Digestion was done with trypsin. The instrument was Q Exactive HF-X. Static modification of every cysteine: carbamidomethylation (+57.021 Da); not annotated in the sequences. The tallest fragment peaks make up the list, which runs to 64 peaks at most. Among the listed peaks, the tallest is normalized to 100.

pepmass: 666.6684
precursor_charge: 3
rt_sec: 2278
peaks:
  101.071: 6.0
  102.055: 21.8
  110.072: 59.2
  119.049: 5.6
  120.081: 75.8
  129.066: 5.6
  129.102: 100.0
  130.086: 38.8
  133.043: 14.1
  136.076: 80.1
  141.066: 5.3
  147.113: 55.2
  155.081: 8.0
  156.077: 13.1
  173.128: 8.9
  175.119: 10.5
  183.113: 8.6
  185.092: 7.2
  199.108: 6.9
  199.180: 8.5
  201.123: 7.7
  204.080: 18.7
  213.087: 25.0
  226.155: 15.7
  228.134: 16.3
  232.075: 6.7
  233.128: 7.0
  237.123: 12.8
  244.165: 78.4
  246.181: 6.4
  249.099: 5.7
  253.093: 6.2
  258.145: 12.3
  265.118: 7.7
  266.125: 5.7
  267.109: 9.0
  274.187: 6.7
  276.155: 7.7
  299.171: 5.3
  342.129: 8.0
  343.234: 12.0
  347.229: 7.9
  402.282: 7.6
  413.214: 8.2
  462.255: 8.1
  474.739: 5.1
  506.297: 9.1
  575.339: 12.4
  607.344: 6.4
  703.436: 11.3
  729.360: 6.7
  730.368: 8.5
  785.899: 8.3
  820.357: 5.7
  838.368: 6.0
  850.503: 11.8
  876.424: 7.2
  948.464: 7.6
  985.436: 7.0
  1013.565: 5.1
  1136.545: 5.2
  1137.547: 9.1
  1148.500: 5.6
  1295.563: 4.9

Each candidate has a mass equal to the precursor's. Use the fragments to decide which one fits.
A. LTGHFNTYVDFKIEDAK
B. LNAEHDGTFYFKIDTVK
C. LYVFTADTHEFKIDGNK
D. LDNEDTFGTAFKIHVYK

B: LNAEHDGTFYFKIDTVK.

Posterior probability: 99%
Annotation: immonium E = 102.055, immonium H = 110.072, immonium F = 120.081, y1-18 = 129.102, y1-17 = 130.086, immonium Y = 136.076, y1 = 147.113, int TV-28 = 173.128, int TV-18 = 183.113, int TV = 201.123, b2 = 228.134, y2 = 246.181, int EH-18 = 249.099, int HD = 253.093, int EH = 267.109, b3 = 299.171, y3 = 347.229, y4 = 462.255, y5 = 575.339, y6 = 703.436, y13^2+ = 785.899, b8-18 = 820.357, b8 = 838.368, y7 = 850.503, b9 = 985.436, y8 = 1013.565, b10 = 1148.500, b11 = 1295.563